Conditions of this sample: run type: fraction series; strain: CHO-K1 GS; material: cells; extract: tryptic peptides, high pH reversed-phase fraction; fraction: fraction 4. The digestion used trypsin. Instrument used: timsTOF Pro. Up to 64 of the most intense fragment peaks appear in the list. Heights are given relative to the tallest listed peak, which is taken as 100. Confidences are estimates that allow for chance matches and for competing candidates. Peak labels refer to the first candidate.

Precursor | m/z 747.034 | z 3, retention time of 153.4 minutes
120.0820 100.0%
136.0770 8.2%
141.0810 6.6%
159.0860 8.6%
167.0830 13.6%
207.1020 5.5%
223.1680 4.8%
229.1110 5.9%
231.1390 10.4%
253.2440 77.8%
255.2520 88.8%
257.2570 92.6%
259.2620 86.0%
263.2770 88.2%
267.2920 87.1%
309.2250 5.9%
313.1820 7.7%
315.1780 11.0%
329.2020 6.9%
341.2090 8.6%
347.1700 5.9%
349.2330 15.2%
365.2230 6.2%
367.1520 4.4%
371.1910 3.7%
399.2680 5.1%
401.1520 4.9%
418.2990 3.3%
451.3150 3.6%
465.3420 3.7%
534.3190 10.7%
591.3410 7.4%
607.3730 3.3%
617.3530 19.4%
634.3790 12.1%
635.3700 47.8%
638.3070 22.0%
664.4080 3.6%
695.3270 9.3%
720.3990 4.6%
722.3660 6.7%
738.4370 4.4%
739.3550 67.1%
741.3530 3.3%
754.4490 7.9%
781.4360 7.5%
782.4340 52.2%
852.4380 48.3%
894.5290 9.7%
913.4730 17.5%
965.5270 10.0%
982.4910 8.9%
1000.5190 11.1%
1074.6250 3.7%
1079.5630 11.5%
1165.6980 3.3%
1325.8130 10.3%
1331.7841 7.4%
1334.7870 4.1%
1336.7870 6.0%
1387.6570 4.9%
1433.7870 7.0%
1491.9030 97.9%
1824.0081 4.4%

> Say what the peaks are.
120.0820 -> immonium F; 534.3190 -> b2+; 607.3730 -> a3+; 617.3530 -> b3-H2O+; 635.3700 -> b3+; 638.3070 -> y5+; 739.3550 -> y6+; 741.3530 -> parent-NH3+++; 782.4340 -> b4+; 852.4380 -> y7+; 913.4730 -> b5+; 965.5270 -> y8+; 982.4910 -> b6-H2O+; 1079.5630 -> y9+; 1387.6570 -> b9+

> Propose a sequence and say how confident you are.
[TMTpro]-TQTFMSC[Carbamidomethyl]NLITGMFQR - confident, 99%

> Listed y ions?
y5, y6, y7, y8 and y9.

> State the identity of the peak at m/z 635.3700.
The peak at m/z 635.3700 is assigned to b3+, which represents the first 3 residues (TQT), charge 1+.

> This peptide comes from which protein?
Elongation factor 1-gamma (H671_3g9663, A0A061IC58), residues 346 to 361; number of other genes with the same peptide: 3.